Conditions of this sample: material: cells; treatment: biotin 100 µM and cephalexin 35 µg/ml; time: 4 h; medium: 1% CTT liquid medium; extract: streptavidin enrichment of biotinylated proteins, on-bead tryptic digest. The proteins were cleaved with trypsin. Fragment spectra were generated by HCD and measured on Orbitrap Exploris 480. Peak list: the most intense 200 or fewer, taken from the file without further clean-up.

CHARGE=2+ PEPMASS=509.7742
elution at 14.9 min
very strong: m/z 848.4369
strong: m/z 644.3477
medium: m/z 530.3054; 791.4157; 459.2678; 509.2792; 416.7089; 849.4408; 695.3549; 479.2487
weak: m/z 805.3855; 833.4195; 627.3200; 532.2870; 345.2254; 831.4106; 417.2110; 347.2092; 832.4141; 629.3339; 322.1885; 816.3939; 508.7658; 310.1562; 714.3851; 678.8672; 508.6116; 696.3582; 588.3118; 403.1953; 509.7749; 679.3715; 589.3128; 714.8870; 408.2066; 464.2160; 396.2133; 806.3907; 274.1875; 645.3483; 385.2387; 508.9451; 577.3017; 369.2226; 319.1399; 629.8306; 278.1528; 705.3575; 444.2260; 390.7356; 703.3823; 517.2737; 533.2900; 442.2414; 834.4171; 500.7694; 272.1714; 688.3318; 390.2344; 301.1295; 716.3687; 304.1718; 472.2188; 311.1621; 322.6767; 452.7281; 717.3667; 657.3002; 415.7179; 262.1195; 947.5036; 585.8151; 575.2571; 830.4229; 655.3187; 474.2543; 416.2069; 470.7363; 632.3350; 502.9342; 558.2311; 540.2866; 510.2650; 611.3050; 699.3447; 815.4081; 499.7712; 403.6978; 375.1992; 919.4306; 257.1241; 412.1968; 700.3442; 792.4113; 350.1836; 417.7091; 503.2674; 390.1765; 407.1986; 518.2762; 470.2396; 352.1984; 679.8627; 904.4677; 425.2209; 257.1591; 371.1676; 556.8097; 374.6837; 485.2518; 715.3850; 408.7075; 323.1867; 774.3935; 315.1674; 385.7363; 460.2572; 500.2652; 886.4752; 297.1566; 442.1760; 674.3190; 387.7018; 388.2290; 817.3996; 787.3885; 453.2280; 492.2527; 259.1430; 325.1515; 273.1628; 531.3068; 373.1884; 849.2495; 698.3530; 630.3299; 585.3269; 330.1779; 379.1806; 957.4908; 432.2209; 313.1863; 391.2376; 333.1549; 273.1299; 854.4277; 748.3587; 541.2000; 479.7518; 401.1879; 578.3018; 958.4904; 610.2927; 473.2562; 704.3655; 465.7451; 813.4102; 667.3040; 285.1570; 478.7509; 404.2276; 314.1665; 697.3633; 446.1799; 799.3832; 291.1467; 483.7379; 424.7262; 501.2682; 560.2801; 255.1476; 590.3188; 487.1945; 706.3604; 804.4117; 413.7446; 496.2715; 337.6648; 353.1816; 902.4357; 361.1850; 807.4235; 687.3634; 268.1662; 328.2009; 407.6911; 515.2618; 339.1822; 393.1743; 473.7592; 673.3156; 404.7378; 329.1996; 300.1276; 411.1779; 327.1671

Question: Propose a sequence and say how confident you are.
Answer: AVGFNANAVR (near certain, 99%)

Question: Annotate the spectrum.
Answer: int. ANA (257.12), y2-NH3 (257.16), int. FN (262.12), y2 (274.19), int. NAV (285.16), int. NAN (300.13), y6-NH3^2 (314.17), int. GFN (319.14), y6^2 (322.68), y3-NH3 (328.20), int. FNA (333.15), y3 (345.23), a4 (347.21), int. NANA (371.17), b4 (375.20), y7-NH3^2 (387.70), int. GFNA (390.18), y7^2 (396.21), y8-NH3^2 (416.21), y8^2 (424.73), y4-NH3 (442.24), y4 (459.27), y9-NH3^2 (465.75), b5-NH3 (472.22), y9^2 (474.25), parent-H2O^2 (500.77), parent-H2O^2 iso1 (501.27), parent^2 (509.77), y5 (530.31), y5 iso1 (531.31), a6 (532.29), a6 iso1 (533.29), b6 (560.28), y6-NH3 (627.32), y6 (644.35), y6 iso1 (645.35), b7-NH3 (657.30), y7-NH3 (774.39), y7 (791.42), y8-NH3 (831.41), y8-NH3 iso1 (832.41), y8 (848.44), y8 iso1 (849.44), y9 (947.50)
Probable second peptide in the scan: AIQQLGEMK, 2+, precursor 509.27. Ions: y2 (278.15), b3 (313.19), y3 (407.20), y4 (464.22), y5 (577.30), y6 (705.36), y7 (833.42)